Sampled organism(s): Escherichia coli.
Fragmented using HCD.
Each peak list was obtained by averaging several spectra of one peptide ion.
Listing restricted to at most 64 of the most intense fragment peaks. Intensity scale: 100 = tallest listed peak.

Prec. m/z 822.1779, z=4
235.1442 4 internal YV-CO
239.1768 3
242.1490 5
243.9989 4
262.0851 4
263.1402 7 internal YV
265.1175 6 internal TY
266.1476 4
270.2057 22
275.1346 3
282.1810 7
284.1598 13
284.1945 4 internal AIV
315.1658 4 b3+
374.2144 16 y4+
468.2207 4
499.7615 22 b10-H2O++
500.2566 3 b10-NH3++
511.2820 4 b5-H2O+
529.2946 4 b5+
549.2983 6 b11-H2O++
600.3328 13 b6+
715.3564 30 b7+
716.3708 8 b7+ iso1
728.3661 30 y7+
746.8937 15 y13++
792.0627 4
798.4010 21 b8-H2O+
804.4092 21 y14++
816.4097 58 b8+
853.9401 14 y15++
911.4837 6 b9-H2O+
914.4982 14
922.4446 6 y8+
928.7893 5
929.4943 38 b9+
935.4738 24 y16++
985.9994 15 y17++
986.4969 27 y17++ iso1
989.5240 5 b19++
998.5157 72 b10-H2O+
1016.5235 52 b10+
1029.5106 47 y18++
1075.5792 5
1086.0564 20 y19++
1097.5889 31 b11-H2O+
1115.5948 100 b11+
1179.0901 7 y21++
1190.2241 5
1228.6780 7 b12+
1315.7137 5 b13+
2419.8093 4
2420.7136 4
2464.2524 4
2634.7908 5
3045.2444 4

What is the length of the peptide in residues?
Its length is 30 residues.

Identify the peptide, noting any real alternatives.
KGETLADTISVISTYVDAIVMRH(+57.02)PQEGAAR
Confidence in the match: 0.95

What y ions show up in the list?
y4, y7, y8, y13, y14, y15, y16, y17, y18, y19 and y21.

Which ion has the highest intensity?
The ion b11+ accounts for m/z 1115.5948: the first 11 residues (KGETLADTISV), charge 1+.

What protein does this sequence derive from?
Aspartate carbamoyltransferase catalytic subunit (pyrB, P0A786), residues 85 to 114.

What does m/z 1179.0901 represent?
m/z 1179.0901 represents y21++, namely the last 21 residues (SVISTYVDAIVMRHPQEGAAR), charge 2+.